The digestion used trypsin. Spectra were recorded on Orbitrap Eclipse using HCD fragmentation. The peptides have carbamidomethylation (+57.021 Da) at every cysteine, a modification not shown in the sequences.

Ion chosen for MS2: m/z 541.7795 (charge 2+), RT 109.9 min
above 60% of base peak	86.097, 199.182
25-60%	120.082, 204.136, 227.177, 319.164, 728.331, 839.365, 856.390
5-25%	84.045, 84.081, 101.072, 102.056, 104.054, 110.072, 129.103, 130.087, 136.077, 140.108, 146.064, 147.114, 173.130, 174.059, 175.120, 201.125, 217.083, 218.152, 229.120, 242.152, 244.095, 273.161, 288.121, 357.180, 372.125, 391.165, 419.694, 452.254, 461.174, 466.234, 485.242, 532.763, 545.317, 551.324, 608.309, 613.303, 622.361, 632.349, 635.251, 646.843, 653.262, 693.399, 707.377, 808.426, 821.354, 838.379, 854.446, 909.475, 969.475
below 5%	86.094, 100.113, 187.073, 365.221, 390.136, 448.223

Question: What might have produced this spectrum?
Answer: DLFVSTSWK
Confidence: 0.95

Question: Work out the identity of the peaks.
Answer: 86.097 is Imm-L/I | 120.082 is Imm-F | 201.125 is a2+ | 129.103 is y1-H2O+ | 147.114 is y1+ | 84.081 is Imm-K-NH3 | 854.446 is y7+ | 608.309 is y5+ | 229.120 is b2+ | 130.087 is y1-NH3+ | 707.377 is y6+